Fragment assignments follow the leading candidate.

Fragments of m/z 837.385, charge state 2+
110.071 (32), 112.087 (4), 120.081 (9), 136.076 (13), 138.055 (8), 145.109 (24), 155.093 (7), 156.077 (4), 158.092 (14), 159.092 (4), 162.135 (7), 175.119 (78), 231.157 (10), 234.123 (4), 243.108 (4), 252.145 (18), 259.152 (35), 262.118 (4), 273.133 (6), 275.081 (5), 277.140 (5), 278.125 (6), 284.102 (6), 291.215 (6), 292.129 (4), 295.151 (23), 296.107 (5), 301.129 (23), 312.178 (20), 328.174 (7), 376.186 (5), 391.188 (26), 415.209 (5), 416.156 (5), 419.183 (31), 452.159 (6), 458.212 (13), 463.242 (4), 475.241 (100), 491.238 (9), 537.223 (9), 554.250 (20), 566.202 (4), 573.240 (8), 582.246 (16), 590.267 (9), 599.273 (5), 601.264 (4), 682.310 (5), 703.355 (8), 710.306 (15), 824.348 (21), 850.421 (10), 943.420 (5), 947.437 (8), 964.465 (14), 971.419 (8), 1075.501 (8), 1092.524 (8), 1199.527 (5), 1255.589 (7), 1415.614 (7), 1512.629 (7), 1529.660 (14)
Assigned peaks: {"175.119": "y1 +R", "312.178": "y2 +H", "475.241": "y3 +Y", "590.267": "y4 +D", "703.355": "y5 +L", "850.421": "y6 +F", "964.465": "y7 +N", "1092.524": "y8 +Q", "1255.589": "y9 +Y", "1415.614": "y10 +C(cam)", "259.152": "b1 +(itraq4)-N", "419.183": "b2 +C(cam)", "582.246": "b3 +Y", "710.306": "b4 +Q", "824.348": "b5 +N", "971.419": "b6 +F", "1199.527": "b8 +LD", "158.092": "y1-NH3", "295.151": "y2-NH3", "458.212": "y3-NH3", "573.240": "y4-NH3", "947.437": "y7-NH3", "1075.501": "y8-NH3", "231.157": "a1", "391.188": "a2", "554.250": "a3", "682.310": "a4", "943.420": "a6", "234.123": "NF-CO internal", "243.108": "QN internal", "262.118": "NF internal", "273.133": "YH-CO internal", "292.129": "YQ internal", "301.129": "YH internal", "376.186": "FLD internal", "416.156": "DYH internal", "452.159": "C(cam)YQ internal", "566.202": "C(cam)YQN internal", "110.071": "immonium H", "112.087": "immonium R-NH3", "120.081": "immonium F", "136.076": "immonium Y", "145.109": "tag ion"}
Match: (itraq4)-NC(cam)YQNFLDYHR
Estimated confidence: 99%
Modifications: an iTRAQ 4-plex tag on the N-terminus and carbamidomethylation on C2 | Elemental formula: C71[13C]3H104N21[15N]O21S | Monoisotopic mass: 1672.7538 Da | Explained intensity: 83% | Cleavages seen: 10 of 10 | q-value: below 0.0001 | Measured neutral mass: 1672.755 Da | Residues the ladder does not order: none

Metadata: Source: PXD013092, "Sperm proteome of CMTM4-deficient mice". Organism(s): Mus musculus. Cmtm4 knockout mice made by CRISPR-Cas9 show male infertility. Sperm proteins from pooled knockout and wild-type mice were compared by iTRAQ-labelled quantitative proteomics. Experimental condition: material: sperm; itraq mix: Cmtm4 knockout and wild type. Digestion: trypsin. Run on Q Exactive.